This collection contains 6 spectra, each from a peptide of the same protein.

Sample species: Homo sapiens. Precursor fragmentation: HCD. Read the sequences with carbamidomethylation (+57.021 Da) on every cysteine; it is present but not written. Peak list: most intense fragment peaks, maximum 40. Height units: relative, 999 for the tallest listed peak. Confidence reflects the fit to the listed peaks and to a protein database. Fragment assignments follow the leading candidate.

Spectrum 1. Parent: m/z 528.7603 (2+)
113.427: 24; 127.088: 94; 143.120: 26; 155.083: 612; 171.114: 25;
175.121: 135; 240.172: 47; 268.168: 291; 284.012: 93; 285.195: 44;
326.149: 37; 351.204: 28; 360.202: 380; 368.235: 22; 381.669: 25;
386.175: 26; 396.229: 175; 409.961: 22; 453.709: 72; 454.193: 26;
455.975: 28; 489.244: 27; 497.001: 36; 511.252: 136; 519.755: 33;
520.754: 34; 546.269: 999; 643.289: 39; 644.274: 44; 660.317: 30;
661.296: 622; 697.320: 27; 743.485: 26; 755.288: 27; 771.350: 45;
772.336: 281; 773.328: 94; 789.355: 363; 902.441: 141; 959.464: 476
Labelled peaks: 175.12 = y1 +R, 360.20 = y3 +GQ, 489.24 = y4 +E, 546.27 = y5 +G, 661.30 = y6 +N[+0.9840], 789.36 = y7 +Q, 902.44 = y8 +L, 959.46 = y9 +G, 155.08 = b2 +PG, 268.17 = b3 +L, 396.23 = b4 +Q, 511.25 = b5 +N[+0.9840], 697.32 = b7 +GE, 643.29 = y6-H2O, 644.27 = y6-NH3, 771.35 = y7-H2O, 772.34 = y7-NH3, 386.18 = y7-H2O(2+), 127.09 = a2, 240.17 = a3, 368.24 = a4, 519.76 = precursor-H2O(2+), 143.12 = int(GL-CO), 171.11 = int(GL)
Shortlist:
- PGLQN[+0.9840]GEGQR	0.99

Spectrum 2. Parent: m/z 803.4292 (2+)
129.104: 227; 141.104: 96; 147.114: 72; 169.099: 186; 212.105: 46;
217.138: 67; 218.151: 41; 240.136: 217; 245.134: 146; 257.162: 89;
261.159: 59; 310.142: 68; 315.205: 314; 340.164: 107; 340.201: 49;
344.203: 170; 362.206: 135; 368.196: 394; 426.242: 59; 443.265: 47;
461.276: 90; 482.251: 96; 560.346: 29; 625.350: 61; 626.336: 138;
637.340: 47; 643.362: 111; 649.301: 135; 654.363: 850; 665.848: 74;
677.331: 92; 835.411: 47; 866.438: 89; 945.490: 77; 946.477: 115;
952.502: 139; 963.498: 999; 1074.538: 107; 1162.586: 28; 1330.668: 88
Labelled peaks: 147.11 = y1 +K, 218.15 = y2 +A, 315.21 = y3 +P, 443.27 = y4 +Q, 654.36 = y6 +PN, 866.44 = y8 +PD, 963.50 = y9 +P, 482.25 = y9(2+), 1162.59 = y11 +AQ, 1330.67 = y13 +PA, 665.85 = y13(2+), 643.36 = b6, 952.50 = b9 +PPD, 129.10 = y1-H2O, 426.24 = y4-NH3, 637.34 = y6-NH3, 945.49 = y9-H2O, 946.48 = y9-NH3, 1074.54 = y10-NH3, 625.35 = b6-H2O, 626.34 = b6-NH3, 141.10 = int(PA-CO), 169.10 = int(PA), 212.11 = int(PN), 240.14 = int(PAA), 310.14 = int(PPD), 340.16 = int(PNQ), 368.20 = int(PAAQ), 649.30 = int(PPDPNQ)
Shortlist:
- KFPAAQPPDPNQPAK	0.99

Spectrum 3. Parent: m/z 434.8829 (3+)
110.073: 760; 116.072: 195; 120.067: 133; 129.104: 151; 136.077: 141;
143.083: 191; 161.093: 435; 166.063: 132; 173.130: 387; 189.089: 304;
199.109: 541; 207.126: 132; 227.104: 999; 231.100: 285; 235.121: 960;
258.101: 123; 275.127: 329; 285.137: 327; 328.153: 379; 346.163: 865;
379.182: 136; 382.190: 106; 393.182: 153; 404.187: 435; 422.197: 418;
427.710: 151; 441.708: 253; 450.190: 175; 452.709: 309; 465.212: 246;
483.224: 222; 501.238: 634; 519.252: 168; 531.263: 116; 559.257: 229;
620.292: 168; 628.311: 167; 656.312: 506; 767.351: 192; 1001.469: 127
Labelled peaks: 120.07 = y1 +T, 346.16 = y3 +PE, 483.22 = y4 +H, 620.29 = y5 +H, 767.35 = y6 +F, 452.71 = y7(2+) +H, 1001.47 = y8 +P, 501.24 = y8(2+), 189.09 = b2 +TS, 231.10 = y2-H2O, 328.15 = y3-H2O, 465.21 = y4-H2O, 161.09 = a2, 382.19 = int(PHF), 422.20 = int(HFH), 519.25 = int(PHFH), 559.26 = int(HFHH), 656.31 = int(PHFHH), 110.07 = immonium H
Shortlist:
- TSLPHFHHPET	0.99

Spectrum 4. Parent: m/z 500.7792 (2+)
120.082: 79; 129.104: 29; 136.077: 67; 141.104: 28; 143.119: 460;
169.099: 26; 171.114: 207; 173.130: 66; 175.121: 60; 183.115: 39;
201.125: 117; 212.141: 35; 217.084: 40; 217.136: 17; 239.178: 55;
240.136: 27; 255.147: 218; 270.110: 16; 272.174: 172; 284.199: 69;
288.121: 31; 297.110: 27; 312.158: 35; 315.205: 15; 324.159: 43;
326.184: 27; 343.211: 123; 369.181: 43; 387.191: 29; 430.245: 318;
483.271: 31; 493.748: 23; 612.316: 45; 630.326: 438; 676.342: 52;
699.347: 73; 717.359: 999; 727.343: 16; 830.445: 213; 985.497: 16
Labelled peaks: 175.12 = y1 +R, 272.17 = y2 +P, 343.21 = y3 +A, 430.25 = y4 +S, 630.33 = y6 +Q[+0.9840]A, 717.36 = y7 +S, 830.45 = y8 +I, 171.11 = b2 +GI, 284.20 = b3 +I, 255.15 = y2-NH3, 326.18 = y3-NH3, 483.27 = y5-H2O, 612.32 = y6-H2O, 699.35 = y7-H2O, 143.12 = a2, 141.10 = int(AP-CO), 169.10 = int(AP), 173.13 = int(IS-CO), 183.12 = int(IS-H2O), 201.13 = int(IS), 217.08 = int(SQ[+0.9840]), 270.11 = int(SQ[+0.9840]A-H2O), 288.12 = int(SQ[+0.9840]A)
Shortlist:
- GIISQ[+0.9840]ASAPR	0.99

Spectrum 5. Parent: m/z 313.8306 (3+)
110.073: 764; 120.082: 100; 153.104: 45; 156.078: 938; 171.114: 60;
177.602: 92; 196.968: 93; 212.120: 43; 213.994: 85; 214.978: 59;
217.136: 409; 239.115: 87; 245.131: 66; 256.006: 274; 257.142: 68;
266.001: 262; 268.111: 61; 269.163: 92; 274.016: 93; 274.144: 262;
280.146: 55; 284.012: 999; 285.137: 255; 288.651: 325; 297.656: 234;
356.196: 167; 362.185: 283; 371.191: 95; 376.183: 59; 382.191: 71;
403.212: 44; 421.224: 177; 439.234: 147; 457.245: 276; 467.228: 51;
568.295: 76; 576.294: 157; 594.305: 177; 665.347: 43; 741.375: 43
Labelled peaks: 156.08 = y1 +H, 269.16 = y2 +L, 356.20 = y3 +S, 457.25 = y4 +T, 594.31 = y5 +H, 297.66 = y5(2+), 741.38 = y6 +F, 371.19 = y6(2+), 280.15 = y7(3+) +P, 439.23 = y4-H2O, 576.29 = y5-H2O, 288.65 = y5-H2O(2+), 362.19 = y6-H2O(2+), 171.11 = a2, 217.14 = int(PF-CO), 239.12 = int(HT), 245.13 = int(PF), 257.14 = int(FH-CO), 285.14 = int(FH), 382.19 = int(PFH), 110.07 = immonium H, 120.08 = immonium F
Shortlist:
- TPFHTSLH	0.99

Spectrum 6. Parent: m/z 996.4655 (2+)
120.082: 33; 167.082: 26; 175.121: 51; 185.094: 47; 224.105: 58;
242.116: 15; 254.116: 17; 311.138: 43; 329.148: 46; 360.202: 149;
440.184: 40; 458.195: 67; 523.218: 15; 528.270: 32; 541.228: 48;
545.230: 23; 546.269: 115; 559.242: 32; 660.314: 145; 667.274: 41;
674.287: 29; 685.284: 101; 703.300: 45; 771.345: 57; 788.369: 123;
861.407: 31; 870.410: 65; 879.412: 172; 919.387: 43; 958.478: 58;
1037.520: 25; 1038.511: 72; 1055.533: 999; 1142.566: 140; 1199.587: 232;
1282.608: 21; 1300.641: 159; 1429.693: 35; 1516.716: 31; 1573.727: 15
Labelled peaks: 175.12 = y1 +R, 360.20 = y3 +GQ, 546.27 = y5 +GE, 660.31 = y6 +N, 788.37 = y7 +Q, 958.48 = y9 +GL, 1055.53 = y10 +P, 528.27 = y10(2+), 1142.57 = y11 +S, 1199.59 = y12 +G, 1300.64 = y13 +T, 1429.69 = y14 +E, 1516.72 = y15 +S, 1573.73 = y16 +G, 879.41 = y18(2+) +PS, 771.35 = y7-NH3, 1037.52 = y10-H2O, 1038.51 = y10-NH3, 1282.61 = y13-H2O, 870.41 = y18-H2O(2+), 674.29 = b7-H2O, 919.39 = b10-H2O, 167.08 = int(SP-H2O), 185.09 = int(SP), 224.11 = int(PSG-H2O), 242.12 = int(PSG), 329.15 = int(SPSG), 458.20 = int(PSGSE), 559.24 = int(PSGSET), 120.08 = immonium F
Shortlist:
- FSPSGSETGSPGLQNGEGQR	0.99

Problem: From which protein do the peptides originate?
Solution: Dematin (DMTN, Q08495).

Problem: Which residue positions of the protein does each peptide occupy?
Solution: GIISQASAPR (107-116), TSLPHFHHPET (123-133), KFPAAQPPDPNQPAK (172-186), TPFHTSLH (274-281), FSPSGSETGSPGLQNGEGQR (306-325), PGLQNGEGQR (316-325).

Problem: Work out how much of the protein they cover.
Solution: Of 405 residues, they cover 64 (16%).